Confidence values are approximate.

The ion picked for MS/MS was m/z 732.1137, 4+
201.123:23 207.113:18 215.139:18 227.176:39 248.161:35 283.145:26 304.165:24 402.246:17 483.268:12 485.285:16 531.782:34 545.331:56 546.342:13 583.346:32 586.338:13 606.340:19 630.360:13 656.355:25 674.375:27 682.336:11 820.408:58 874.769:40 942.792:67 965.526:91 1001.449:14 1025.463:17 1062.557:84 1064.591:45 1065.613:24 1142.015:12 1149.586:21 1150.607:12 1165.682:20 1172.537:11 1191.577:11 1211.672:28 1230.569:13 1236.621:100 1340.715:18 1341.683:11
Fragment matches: 201.12 [internal SI], 215.14 [internal IT], 248.16 [y2], 304.17 [b3], 483.27 [y8++], 545.33 [y5], 606.34 [y10++], 656.36 [y6-H2O], 674.38 [y6], 820.41 [y21+++], 874.77 [y22+++], 942.79 [y24+++], 965.53 [y8], 1064.59 [y9], 1211.67 [y10], 1230.57 [b21-H2O++], 1340.72 [y11]
Best candidate: VGFYGTRFGDLDEQEFVYKEPSITK (probable)
Formula: C135H197N31O42 | Monoisotopic mass: 2924.4232 Da | Mass error: +0.8 ppm | Explained intensity: 51% | Backbone bonds with an ion: 10 of 24 | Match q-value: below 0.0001 | Residues the ladder does not order: G2-F3, G5-Q14, Y18-K19, P21-I23, T24-K25

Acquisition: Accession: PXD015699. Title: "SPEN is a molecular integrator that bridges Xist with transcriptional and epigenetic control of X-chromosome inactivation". The origin of the sample is Mus musculus. Experimental condition: material: nuclear extract; extract: GFP-trap immunoprecipitate. The peptides come from proteins digested with trypsin. Measured on Q Exactive HF-X (HCD).